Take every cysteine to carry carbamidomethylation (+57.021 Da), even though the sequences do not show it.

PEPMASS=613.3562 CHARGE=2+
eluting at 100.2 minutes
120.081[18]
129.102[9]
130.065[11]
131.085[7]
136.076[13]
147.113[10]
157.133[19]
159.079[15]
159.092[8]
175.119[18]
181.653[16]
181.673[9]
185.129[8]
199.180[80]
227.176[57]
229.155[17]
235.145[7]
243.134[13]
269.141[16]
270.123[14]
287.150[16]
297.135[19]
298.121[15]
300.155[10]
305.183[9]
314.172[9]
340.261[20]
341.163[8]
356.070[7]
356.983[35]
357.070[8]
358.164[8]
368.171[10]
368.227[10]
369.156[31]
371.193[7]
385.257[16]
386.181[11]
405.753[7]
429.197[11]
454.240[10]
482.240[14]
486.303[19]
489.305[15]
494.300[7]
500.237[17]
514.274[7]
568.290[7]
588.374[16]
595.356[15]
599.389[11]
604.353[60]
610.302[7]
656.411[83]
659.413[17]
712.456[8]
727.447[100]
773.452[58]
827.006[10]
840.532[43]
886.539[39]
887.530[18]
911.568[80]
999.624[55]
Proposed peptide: QWALAGLTPLR (confident, 99%)
Modifications: none | Share of listed intensity explained: 44% | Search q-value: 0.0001 | Source protein: dTDP-4-dehydrorhamnose reductase (rmlD, P9WH09) | Position in protein: 266-276 | Taxon: Mycobacterium tuberculosis | Order taken from the database: Q1-W2, P9-L10
Peaks accounted for:
175.119 y1
385.257 y3
486.303 y4
599.389 y5
656.411 y6
727.447 y7
840.532 y8
911.568 y9
386.181 b3
368.227 y3-NH3
297.135 b2-H2O
298.121 b2-NH3
368.171 b3-H2O
369.156 b3-NH3
482.240 b4-NH3
610.302 b6-NH3
287.150 a2
604.353 precursor-H2O++
157.133 internal AL-CO
185.129 internal AL
159.092 Imm-W

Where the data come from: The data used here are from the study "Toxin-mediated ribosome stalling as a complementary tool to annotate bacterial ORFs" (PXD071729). The specimen is from Mycobacterium tuberculosis H37Rv. The digesting enzyme was trypsin. MS/MS acquired on Orbitrap Eclipse.